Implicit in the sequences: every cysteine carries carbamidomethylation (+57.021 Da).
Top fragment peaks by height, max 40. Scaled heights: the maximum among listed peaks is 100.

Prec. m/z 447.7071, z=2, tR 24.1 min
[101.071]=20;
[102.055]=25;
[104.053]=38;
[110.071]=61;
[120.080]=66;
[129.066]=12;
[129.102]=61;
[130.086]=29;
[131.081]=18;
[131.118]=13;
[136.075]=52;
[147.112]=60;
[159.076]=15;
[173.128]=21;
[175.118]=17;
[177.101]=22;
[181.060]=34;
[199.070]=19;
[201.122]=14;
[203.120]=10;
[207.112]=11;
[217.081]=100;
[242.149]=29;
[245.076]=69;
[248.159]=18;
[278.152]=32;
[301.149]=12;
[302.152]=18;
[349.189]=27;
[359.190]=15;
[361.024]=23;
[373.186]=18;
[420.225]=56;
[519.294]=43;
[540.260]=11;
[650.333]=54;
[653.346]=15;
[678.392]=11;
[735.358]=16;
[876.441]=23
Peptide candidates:
1) DEMVAAMK (prob. 0.99)
PTMs: none
Elemental formula: C36H63N9O13S2
Matched intensity: 55%
Bonds covered: 6 of 7
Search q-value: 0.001
From protein: 14-3-3-like protein (LOC116304787, A0A6P8IWK4)
Protein positions: 21-28
Specificity: one end was not made by the enzyme
Order not shown by the fragments: D1-E2
Fragment annotation:
102.055: E immonium
104.053: M immonium
129.102: y1-H2O
130.086: y1-NH3
147.112: y1
217.081: a2
242.149: internal VAA
245.076: b2
278.152: y2
302.152: internal MVA
349.189: y3
373.186: internal MVAA
420.225: y4
519.294: y5
650.333: y6

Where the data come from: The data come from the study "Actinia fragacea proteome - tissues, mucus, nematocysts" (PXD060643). Origin (species): Actinia fragacea. Sample conditions: extract: SDT buffer protein extract, trypsin digest. Enzyme used for proteolysis: trypsin. The instrument was Q Exactive HF.